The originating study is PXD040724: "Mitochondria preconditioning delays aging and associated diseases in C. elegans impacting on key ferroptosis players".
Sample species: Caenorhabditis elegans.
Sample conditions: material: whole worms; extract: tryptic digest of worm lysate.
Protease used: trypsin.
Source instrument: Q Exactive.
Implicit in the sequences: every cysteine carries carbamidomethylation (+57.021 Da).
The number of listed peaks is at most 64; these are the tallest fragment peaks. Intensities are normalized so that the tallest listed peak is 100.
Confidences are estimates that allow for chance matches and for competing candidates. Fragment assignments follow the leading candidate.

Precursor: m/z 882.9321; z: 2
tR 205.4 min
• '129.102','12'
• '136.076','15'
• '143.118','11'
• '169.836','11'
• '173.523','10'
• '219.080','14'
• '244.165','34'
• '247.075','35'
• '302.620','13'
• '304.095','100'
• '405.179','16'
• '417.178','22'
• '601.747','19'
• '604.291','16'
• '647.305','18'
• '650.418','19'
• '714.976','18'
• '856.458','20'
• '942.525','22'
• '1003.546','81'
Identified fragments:
244.165 y2 +PK
1003.546 y9
247.075 b2 +DM
304.095 b3 +G
417.178 b4 +L
129.102 y1-18
219.080 a2
Peptide call: DMGLMDVFGDVIDIPK
Match probability: 0.90
Competing matches: none found
PTMs: none | Calculated mass: 1763.8474 Da | Mass error: +1.3 ppm | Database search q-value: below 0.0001 | Protein's organism: Caenorhabditis elegans | Residues the ladder does not order: D1-M2, M5-V7, F8-I14, P15-K16